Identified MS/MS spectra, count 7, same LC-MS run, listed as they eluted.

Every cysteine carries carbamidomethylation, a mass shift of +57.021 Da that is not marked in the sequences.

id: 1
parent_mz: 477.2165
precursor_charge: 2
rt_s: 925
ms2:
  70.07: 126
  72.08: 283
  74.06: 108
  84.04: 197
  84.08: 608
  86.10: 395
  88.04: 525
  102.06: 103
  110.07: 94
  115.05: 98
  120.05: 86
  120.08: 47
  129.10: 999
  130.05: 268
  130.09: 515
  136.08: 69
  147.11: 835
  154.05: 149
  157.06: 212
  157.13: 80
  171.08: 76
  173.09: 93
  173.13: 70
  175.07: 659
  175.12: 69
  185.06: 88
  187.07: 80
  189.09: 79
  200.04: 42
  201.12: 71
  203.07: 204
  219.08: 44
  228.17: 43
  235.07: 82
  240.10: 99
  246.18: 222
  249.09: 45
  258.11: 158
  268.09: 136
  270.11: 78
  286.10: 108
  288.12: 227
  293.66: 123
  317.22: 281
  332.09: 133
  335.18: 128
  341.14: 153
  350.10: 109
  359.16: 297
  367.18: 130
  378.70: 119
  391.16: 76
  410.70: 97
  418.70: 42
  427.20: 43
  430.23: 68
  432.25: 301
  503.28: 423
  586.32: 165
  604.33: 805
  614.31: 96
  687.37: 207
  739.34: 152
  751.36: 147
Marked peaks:
y1+	147.11
y2+	246.18
y3+	317.22
y4+	432.25
y5+	503.28
y6+	604.33
y7+	751.36
b2+	203.07
b3+	350.10
y1-H2O+	129.10
y1-NH3+	130.09
y2-H2O+	228.17
y6-H2O+	586.32
y6-H2O++	293.66
y7-CH4SO+	687.37
y7-H2O++	367.18
y8-H2O++	410.70
b2-H2O+	185.06
b3-CH4SO+	286.10
b3-H2O+	332.09
a1+	88.04
a2+	175.07
int TA	173.09
int AD	187.07
int SM[Oxidation]	235.07
int M[Oxidation]T	249.09
int ADA	258.11
int TAD-H2O	270.11
int TAD	288.12
int TADA	359.16
immonium V	72.08
immonium T	74.06
immonium K-NH3	84.08
Hits:
1) DSM[Oxidation]TADAVK - 99%

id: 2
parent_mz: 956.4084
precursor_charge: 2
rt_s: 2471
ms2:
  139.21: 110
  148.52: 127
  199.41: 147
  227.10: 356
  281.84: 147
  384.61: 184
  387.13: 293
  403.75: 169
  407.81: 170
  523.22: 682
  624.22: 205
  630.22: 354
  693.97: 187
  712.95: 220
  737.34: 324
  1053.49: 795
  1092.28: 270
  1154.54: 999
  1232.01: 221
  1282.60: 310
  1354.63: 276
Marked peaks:
y4+	523.22
y6+	737.34
y9+	1053.49
y10+	1154.54
y11+	1282.60
b6+	630.22
int PE	227.10
int PEC	387.13
Hits:
1) GDPECAQTSTQTISCEK - 90%

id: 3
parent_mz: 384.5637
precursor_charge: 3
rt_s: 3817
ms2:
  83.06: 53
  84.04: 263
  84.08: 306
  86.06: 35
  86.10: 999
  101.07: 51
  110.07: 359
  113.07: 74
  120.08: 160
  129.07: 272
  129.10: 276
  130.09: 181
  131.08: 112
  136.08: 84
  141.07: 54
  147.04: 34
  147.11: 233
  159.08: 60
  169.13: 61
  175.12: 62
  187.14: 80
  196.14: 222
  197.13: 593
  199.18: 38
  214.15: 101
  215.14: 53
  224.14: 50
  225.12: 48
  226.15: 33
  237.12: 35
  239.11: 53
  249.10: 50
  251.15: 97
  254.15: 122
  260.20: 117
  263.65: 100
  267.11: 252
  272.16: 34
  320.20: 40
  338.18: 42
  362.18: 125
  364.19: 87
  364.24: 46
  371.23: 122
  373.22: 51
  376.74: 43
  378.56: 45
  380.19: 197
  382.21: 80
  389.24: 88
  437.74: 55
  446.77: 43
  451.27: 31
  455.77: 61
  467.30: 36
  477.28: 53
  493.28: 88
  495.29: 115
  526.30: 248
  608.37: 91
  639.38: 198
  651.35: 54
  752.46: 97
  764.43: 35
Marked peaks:
y1+	147.11
y2+	260.20
y3+	389.24
y4+	526.30
y4++	263.65
y5+	639.38
y5++	320.20
y6+	752.46
y6++	376.74
y8++	455.77
y1-H2O+	129.10
y1-NH3+	130.09
y3-H2O+	371.23
y8-H2O++	446.77
b2-H2O+	224.14
b2-NH3+	225.12
b4-H2O+	382.21
b5-H2O+	495.29
b6-H2O+	608.37
b7-H2O++	373.22
b8-H2O++	437.74
a1+	101.07
a2+	214.15
precursor-H2O+++	378.56
int GT-CO	131.08
int GT-H2O	141.07
int GT	159.08
int TL-CO	187.14
int TL-H2O	197.13
int TL	215.14
int HE-CO	239.11
int HE-H2O	249.10
int LH	251.15
int IGT-H2O	254.15
int HE	267.11
int IGT	272.16
int LHE-H2O	362.18
int LHE	380.19
int LLHE	493.28
immonium E-H2O	84.04
immonium K-NH3	84.08
immonium L/I	86.10
immonium H	110.07
Hits:
1) QIGTLLHELK - 99%

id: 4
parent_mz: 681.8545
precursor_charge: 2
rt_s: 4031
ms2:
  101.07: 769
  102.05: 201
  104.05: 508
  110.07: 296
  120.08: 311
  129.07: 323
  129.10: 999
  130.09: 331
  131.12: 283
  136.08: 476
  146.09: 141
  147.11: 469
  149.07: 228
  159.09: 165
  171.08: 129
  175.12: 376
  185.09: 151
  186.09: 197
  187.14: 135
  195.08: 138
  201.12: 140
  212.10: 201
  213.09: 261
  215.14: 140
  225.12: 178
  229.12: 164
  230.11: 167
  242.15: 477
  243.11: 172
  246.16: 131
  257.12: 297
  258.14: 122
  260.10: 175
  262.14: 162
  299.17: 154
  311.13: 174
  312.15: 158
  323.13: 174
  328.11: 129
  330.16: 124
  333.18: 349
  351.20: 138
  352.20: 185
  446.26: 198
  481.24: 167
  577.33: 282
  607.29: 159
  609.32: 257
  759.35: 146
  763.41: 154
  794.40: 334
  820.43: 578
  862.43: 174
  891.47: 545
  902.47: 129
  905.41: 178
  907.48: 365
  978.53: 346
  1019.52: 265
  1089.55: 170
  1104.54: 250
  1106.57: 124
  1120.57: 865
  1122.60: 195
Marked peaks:
y1+	147.11
y2+	262.14
y3+	333.18
y4+	446.26
y5+	609.32
y7+	794.40
y8+	907.48
y9+	978.53
y10+	1106.57
b2+	129.07
b3+	257.12
y1-H2O+	129.10
y1-NH3+	130.09
y10-NH3+	1089.55
a2+	101.07
int ALN	299.17
immonium Y	136.08
Hits:
1) AGQQALNAYLADK - 99%
Probably co-isolated: IQTQAGWSTTLR [z=2] - y1+ 175.12, b2+ 242.15, y5+ 577.33, y6+ 763.41, y7+ 820.43, y8+ 891.47, y9+ 1019.52, y10+ 1120.57

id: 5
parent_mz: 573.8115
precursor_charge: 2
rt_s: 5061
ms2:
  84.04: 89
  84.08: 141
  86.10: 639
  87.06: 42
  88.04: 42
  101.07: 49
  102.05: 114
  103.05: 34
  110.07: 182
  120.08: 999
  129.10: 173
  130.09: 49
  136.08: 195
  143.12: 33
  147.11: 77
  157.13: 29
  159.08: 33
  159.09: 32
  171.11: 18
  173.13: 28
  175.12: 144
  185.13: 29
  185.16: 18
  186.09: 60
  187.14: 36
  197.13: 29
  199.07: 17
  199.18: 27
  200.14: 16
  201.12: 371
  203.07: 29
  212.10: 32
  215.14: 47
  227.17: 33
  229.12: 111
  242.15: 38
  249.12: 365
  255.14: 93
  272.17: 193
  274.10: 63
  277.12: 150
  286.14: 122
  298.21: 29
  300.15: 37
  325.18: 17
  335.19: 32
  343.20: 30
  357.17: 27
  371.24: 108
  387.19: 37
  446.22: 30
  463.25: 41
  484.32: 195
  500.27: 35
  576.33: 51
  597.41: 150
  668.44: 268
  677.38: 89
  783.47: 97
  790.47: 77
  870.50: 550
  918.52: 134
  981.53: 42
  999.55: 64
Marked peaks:
y1+	175.12
y2+	272.17
y3+	371.24
y4+	484.32
y5+	597.41
y6+	668.44
y7+	783.47
y8+	870.50
y9+	999.55
b2+	277.12
y2-NH3+	255.14
y9-H2O+	981.53
a2+	249.12
int AL-CO	157.13
int AL	185.13
int VP	197.13
int LL-CO	199.18
int SD	203.07
int LL	227.17
int SDA	274.10
int ALL	298.21
int DAL	300.15
int SDAL	387.19
immonium E-H2O	84.04
immonium L/I	86.10
immonium D	88.04
immonium E	102.05
immonium F	120.08
Hits:
1) FESDALLVPR - 99%

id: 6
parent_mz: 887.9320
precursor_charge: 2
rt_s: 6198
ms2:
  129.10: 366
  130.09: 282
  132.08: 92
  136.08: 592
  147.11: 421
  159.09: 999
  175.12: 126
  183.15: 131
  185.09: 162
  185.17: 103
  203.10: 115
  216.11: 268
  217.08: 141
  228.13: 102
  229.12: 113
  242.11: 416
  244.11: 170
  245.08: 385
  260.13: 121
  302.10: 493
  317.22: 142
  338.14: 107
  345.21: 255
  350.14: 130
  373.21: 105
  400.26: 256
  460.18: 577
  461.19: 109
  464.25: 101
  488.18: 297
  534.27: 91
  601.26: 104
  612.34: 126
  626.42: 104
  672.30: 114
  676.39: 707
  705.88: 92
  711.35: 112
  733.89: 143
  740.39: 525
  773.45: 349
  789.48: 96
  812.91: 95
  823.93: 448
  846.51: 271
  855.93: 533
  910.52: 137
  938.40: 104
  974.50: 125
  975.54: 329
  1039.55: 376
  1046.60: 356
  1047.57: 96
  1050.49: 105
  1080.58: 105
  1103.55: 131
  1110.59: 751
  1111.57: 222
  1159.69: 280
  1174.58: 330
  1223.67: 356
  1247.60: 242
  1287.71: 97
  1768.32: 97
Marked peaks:
y1+	147.11
y3+	317.22
y4+	464.25
y9+	1103.55
y10+	1174.58
b2+	245.08
b3+	302.10
b4+	488.18
b5+	601.26
b6+	672.30
b8+	938.40
y1-H2O+	129.10
y1-NH3+	130.09
y4-CH4SO+	400.26
y6-CH4SO+	626.42
y7-CH4SO+	773.45
y8-CH4SO+	910.52
y9-CH4SO+	1039.55
y10-CH4SO+	1110.59
y11-CH4SO+	1223.67
b11-CH4SO+	1247.60
a2+	217.08
a4+	460.18
precursor-CH4SO++	855.93
int AEH	338.14
immonium W	159.09
Hits:
1) DEGWLAEHM[Oxidation]LIM[Oxidation]GLK - 99%

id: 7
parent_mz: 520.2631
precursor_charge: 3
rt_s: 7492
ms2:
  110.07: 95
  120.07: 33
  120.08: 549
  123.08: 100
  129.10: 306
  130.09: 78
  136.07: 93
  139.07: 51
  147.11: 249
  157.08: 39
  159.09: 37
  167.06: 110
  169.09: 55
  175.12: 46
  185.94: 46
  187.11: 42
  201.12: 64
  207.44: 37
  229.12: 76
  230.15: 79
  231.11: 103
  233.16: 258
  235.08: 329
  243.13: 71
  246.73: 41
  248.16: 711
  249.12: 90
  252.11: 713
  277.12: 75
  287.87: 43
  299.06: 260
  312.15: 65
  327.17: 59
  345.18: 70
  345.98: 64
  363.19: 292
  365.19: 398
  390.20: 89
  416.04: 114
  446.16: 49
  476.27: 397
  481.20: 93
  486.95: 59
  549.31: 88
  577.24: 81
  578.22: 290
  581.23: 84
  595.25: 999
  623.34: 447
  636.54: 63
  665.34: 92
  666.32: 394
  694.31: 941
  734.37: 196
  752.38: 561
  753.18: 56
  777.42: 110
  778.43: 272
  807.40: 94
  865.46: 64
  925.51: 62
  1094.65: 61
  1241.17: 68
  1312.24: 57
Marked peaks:
y1+	147.11
y2+	248.16
y3+	363.19
y4+	476.27
y5+	623.34
y6+	752.38
y7+	865.46
b2+	252.11
b3+	365.19
b5+	595.25
b6+	694.31
b7+	807.40
y1-H2O+	129.10
y1-NH3+	130.09
y2-H2O+	230.15
y3-H2O+	345.18
y6-H2O+	734.37
b2-NH3+	235.08
b5-H2O+	577.24
b5-NH3+	578.22
a6+	666.32
int ID-CO	201.12
int ID	229.12
int IE	243.13
int EF-CO	249.12
int EF	277.12
int IEF	390.20
int HIDD	481.20
immonium H	110.07
immonium F	120.08
Hits:
1) NHIDDVIEFLDTK - 99%

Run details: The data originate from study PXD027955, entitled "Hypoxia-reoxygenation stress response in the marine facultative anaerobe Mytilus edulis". The sample was taken from Mytilus edulis. Sample details: material: digestive gland mitochondria; extract: phosphoprotein enrichment; treatment: normoxic control. The digestion used trypsin. The measurements were made on Q Exactive.